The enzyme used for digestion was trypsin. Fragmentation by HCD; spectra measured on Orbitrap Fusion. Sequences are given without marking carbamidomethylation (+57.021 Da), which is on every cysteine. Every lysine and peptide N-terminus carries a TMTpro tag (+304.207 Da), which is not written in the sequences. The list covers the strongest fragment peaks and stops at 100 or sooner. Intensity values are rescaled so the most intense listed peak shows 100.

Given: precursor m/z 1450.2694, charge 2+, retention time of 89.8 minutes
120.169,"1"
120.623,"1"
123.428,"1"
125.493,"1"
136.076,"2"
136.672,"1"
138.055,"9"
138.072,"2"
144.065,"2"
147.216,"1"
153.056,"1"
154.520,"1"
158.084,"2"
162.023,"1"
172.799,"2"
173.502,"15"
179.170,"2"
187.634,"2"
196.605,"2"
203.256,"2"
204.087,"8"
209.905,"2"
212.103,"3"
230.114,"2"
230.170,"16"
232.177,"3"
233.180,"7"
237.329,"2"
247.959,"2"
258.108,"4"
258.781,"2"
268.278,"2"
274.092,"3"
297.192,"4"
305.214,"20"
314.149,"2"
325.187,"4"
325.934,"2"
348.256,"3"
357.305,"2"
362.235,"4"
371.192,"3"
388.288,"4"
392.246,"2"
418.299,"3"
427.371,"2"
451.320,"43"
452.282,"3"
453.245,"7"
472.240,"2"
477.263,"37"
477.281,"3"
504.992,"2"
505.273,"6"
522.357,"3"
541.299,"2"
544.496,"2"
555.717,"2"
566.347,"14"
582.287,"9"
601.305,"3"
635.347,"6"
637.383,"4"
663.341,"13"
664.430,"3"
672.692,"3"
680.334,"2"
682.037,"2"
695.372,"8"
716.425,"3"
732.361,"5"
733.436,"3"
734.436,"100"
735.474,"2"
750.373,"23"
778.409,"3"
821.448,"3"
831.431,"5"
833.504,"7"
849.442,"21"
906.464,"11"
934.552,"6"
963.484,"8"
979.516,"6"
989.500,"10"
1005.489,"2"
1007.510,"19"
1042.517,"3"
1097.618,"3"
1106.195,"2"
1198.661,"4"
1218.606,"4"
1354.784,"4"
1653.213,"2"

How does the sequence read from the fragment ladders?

Precursor m/z 1450.2694, charge 2+, neutral mass 2898.524 Da.

Stepping through the y ions from the C-terminus, beginning from water plus a proton (19.018):
y1 451.320: +432.302 = K(+304.21)
y2 566.347: +115.027 = D
y3 637.383: +71.036 = A
y4 734.436: +97.053 = P
y5 833.504: +99.068 = V
y6 934.552: +101.048 = T
y7 1097.618: +163.066 = Y
y8 1198.661: +101.043 = T
How far from the last y ion to MH+? 1700.87 = a gap, left open

Reading the b ions from the N-terminus, with a proton (1.007) as the start:
b1 362.235: +361.228 = G with the terminal +304.21
b2 477.263: +115.028 = D
b3 663.341: +186.078 = W
b4 750.373: +87.032 = S
b5 849.442: +99.069 = V
b6 906.464: +57.022 = G
b7 1007.510: +101.046 = T
b? 1218.606: +211.096 = a gap that may be N + P (this step gives no order)

From b 1218.606, y 1198.661 and the neutral mass: 483.27 = a gap, left open

That gives GDWSVGT<gap 211.096><gap 483.27>TYTVPADK; these steps do not settle the rest.

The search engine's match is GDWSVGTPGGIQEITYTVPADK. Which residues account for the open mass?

PGG weighs 211.096, for the gap of 211.096.
IQEI weighs 483.269, for the gap of 483.27.
The whole peptide comes to 2898.526 Da, against 2898.524 measured.

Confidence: 99%
Ions assigned: 451.32 -> y1 | 566.35 -> y2 | 637.38 -> y3 | 734.44 -> y4 | 833.50 -> y5 | 934.55 -> y6 | 1097.62 -> y7 | 1198.66 -> y8 | 362.24 -> b1 | 477.26 -> b2 | 663.34 -> b3 | 750.37 -> b4 | 849.44 -> b5 | 906.46 -> b6 | 1007.51 -> b7 | 1218.61 -> b10 | 716.43 -> y4-18 | 732.36 -> b4-18 | 831.43 -> b5-18 | 989.50 -> b7-18 | 635.35 -> a3 | 821.45 -> a5 | 979.52 -> a7 | 212.10 -> internal-PGG | 230.11 -> internal-QE-28 | 258.11 -> internal-QE | 325.19 -> internal-PGGI | 371.19 -> internal-IQE | 453.25 -> internal-PGGIQ | 472.24 -> internal-QEIT | 582.29 -> internal-PGGIQE | 136.08 -> imm Y | 305.21 -> cleaved tag